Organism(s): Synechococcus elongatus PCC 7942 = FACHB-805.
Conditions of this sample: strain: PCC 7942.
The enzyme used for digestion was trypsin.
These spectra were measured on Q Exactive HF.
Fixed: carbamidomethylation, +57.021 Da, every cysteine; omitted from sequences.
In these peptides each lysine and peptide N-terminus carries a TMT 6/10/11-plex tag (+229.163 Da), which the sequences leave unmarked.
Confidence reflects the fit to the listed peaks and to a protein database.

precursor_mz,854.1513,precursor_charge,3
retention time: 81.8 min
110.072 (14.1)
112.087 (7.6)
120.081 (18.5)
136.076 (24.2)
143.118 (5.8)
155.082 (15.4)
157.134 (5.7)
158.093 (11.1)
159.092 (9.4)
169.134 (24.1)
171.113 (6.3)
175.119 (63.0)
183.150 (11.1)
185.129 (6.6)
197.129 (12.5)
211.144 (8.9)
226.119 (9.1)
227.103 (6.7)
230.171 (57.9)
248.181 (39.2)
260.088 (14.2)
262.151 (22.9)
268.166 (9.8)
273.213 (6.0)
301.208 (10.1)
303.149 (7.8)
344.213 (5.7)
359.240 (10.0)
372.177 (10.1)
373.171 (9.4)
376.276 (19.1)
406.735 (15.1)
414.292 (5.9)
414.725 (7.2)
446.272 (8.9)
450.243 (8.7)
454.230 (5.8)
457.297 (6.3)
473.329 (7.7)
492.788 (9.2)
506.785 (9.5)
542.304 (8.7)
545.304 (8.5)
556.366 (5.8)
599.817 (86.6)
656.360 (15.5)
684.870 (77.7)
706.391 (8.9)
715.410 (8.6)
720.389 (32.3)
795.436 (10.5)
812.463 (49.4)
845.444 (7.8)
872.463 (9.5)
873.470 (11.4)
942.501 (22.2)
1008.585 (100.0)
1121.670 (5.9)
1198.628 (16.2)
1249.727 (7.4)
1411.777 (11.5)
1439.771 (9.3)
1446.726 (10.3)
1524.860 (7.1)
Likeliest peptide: DRTPEAIADLGAIPVPGIGEALR, 99%
Matched intensity: 69%; Cleavages seen: 14 of 22; Precursor neutral mass: 2559.432 Da
Fragment ions: 112.087 immonium R-NH3, 143.118 LG-CO internal, 155.082 PG internal, 157.134 AI-CO internal, 158.093 y1-NH3, 169.134 PV-CO internal, 171.113 LG internal, 175.119 y1, 183.150 IP-CO internal, 185.129 AI internal, 197.129 PV internal, 211.144 IP internal, 227.103 PE internal, 230.171 tag ion, 268.166 PGI internal, 359.240 y3, 406.735 y8++, 414.725 b5++, 450.243 b6++, 454.230 PGIGE internal, 506.785 b7++, 542.304 b8++, 545.304 y5, 599.817 b9++, 656.360 b10++, 684.870 b11++, 715.410 y7, 720.389 b12++, 795.436 y8-NH3, 812.463 y8, 1008.585 y10, 1121.670 y11, 1198.628 b9, 1249.727 y13, 1411.777 a12, 1439.771 b12